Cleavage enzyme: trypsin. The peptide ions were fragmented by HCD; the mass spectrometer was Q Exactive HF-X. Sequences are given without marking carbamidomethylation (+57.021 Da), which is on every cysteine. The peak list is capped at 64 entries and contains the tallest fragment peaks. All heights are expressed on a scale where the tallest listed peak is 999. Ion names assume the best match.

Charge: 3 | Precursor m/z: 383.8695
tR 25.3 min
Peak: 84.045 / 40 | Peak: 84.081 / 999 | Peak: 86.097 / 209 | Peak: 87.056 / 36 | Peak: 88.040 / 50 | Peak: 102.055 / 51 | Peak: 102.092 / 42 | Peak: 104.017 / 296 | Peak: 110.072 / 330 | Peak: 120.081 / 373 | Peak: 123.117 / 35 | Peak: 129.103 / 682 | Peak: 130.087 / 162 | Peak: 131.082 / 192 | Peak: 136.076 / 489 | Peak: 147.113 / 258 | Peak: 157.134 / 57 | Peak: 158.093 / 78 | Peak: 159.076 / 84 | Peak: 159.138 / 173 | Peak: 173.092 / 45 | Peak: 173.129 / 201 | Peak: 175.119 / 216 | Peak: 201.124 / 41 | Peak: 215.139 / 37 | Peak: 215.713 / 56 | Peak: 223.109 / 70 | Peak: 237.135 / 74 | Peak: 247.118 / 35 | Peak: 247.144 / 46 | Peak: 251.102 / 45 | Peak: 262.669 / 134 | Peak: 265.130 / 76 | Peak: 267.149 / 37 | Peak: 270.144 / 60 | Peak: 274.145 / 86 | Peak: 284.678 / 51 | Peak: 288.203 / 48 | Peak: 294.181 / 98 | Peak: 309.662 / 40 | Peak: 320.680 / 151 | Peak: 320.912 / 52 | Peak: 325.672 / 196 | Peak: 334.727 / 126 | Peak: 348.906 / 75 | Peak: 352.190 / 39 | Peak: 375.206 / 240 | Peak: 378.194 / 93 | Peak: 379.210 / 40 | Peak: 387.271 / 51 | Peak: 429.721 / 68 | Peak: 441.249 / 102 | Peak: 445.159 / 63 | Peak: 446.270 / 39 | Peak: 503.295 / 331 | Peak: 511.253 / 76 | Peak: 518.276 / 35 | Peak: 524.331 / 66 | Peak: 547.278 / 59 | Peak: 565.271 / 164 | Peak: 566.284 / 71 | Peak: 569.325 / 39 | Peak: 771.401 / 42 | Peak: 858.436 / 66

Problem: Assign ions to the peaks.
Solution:
* 147.113 = y1
* 294.181 = y2
* 441.249 = y3
* 771.401 = y6
* 858.436 = y7
* 429.721 = y7++
* 511.253 = y8++
* 129.103 = y1-H2O
* 130.087 = y1-NH3
* 378.194 = precursor-NH3+++
* 84.081 = immonium K-NH3
* 88.040 = immonium D
* 120.081 = immonium F
* 136.076 = immonium Y

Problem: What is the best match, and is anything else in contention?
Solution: KYSSDKFFK
Match confidence: near certain, 99%

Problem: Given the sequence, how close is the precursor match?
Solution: theoretical_mz=383.8695; error=+0.1 ppm.

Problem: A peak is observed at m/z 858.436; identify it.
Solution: m/z 858.436 is assigned as y7, that is, the last 7 residues (SSDKFFK), charge 1+.

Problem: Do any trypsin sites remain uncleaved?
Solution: The chain stayed uncut after K1 and K6, which makes 2.